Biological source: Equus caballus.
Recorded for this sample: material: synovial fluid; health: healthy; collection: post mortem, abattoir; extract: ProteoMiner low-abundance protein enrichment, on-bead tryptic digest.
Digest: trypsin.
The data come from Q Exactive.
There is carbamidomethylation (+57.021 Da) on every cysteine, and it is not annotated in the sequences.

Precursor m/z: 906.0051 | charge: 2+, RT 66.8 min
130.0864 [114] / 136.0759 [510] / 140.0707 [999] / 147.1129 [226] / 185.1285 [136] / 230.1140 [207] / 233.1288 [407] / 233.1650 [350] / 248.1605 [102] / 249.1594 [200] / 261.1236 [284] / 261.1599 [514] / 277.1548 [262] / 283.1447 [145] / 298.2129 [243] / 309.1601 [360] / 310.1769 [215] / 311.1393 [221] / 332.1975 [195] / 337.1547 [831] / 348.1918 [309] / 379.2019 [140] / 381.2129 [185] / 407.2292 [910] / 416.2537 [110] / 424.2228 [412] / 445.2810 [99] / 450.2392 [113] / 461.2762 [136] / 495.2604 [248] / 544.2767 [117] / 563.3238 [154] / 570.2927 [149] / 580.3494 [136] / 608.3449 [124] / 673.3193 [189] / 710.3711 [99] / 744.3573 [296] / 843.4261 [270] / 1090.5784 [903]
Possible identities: {"LFYLALPPSVYEAVTK": "90%"}
Modified residues: none | Share of listed intensity explained: 42% | Backbone bonds with an ion: 7 of 15 | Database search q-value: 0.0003 | Species: Equus caballus | Stretches of unproven order: L1-F2, L4-A5, P7-V10, Y11-V14
Identified fragments:
| m/z | ion |
|---|---|
| 130.0864 | y1-17 |
| 136.0759 | immonium Y |
| 147.1129 | y1 |
| 233.1650 | a2 |
| 248.1605 | y2 |
| 261.1599 | b2 |
| 298.2129 | internal-LAL |
| 348.1918 | internal-YLA |
| 381.2129 | internal-PPSV |
| 424.2228 | b3 |
| 461.2762 | internal-YLAL |
| 495.2604 | internal-FYLA |
| 544.2767 | internal-PPSVY |
| 580.3494 | a5 |
| 608.3449 | b5 |
| 673.3193 | internal-PPSVYE |
| 710.3711 | y6 |
| 1090.5784 | y10 |